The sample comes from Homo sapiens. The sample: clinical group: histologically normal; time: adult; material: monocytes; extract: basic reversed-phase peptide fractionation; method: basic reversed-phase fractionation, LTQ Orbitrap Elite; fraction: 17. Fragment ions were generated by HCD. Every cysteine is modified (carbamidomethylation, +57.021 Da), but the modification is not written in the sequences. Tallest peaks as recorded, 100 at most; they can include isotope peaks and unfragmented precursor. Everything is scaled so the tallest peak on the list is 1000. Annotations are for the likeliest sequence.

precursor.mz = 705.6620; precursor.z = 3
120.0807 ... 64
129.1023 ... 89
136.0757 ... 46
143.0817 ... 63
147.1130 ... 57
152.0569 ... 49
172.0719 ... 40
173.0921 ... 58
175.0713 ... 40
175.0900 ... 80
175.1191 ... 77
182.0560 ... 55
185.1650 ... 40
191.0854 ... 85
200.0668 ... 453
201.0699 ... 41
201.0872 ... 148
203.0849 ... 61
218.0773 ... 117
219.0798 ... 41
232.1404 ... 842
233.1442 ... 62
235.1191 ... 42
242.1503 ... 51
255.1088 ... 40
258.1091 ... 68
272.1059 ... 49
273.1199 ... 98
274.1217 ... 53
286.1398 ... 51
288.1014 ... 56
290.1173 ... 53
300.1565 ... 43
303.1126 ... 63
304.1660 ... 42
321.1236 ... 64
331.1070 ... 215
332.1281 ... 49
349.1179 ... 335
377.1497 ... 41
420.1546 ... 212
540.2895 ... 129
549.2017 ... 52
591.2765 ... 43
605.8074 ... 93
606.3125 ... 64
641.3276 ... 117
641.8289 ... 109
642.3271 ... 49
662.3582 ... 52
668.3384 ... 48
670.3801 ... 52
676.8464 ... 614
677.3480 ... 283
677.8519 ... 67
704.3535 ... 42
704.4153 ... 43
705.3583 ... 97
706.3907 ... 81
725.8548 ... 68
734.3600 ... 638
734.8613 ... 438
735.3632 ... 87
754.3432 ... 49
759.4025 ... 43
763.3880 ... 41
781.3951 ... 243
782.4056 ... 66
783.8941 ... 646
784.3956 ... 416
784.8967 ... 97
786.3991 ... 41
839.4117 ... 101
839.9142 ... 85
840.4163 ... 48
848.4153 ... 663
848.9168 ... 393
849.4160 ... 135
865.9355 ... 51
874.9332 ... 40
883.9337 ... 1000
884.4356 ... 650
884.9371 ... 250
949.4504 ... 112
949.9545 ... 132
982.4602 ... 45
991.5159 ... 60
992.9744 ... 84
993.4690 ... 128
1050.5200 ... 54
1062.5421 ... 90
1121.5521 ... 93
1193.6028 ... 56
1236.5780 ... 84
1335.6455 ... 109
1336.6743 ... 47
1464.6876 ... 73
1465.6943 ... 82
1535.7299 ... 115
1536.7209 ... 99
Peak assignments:
175.12 → y1 +R
232.14 → y2 +G
781.40 → y7
540.29 → y10^2 +AAR
605.81 → y11^2 +M
641.33 → y12^2 +A
676.85 → y13^2 +A
734.36 → y14^2 +D
783.89 → y15^2 +V
848.42 → y16^2 +E
883.93 → y17^2 +A
949.45 → y18^2 +M
992.97 → y19^2 +S
218.08 → b2 +(+43.01)-SS
349.12 → b3 +M
420.15 → b4 +A
549.20 → b5 +E
763.39 → y7-H2O
991.52 → y9-NH3
1062.54 → y10-NH3
668.34 → y13-NH3^2
839.41 → y16-H2O^2
874.93 → y17-H2O^2
200.07 → b2-H2O
331.11 → b3-H2O
321.12 → a3
143.08 → internal-AA
173.09 → internal-AE-CO
175.09 → internal-MA-CO
191.09 → internal-SM-CO
201.07 → internal-SM-H2O
201.09 → internal-AE
203.08 → internal-MA
219.08 → internal-SM
235.12 → internal-PH
258.11 → internal-DAA
272.11 → internal-SMA-H2O
274.12 → internal-AAM
286.14 → internal-VDA
290.12 → internal-SMA
300.16 → internal-AEV
332.13 → internal-MAE
233.14 → y2 iso1
606.31 → y11^2 iso1
641.83 → y12^2 iso1
642.33 → y12^2 iso2
677.35 → y13^2 iso1
677.85 → y13^2 iso2
734.86 → y14^2 iso1
735.36 → y14^2 iso2
782.41 → y7 iso1
784.40 → y15^2 iso1
784.90 → y15^2 iso2
839.91 → y16-H2O^2 iso1
840.42 → y16-H2O^2 iso2
848.92 → y16^2 iso1
849.42 → y16^2 iso2
884.44 → y17^2 iso1
884.94 → y17^2 iso2
949.95 → y18^2 iso1
993.47 → y19^2 iso1
Best candidate: (+43.01)-SSMAEVDAAMAARPHSIDGR, 99%
Modified residues: carbamylation on the N-terminus | Precursor mass error: +0.4 ppm | Cleavages seen: 13 of 19 | From protein: Heterogeneous nuclear ribonucleoproteins A2/B1 (HNRNPA2B1, P22626) | Residues: 70-89 | Stretches of unproven order: A11-R13, P14-D18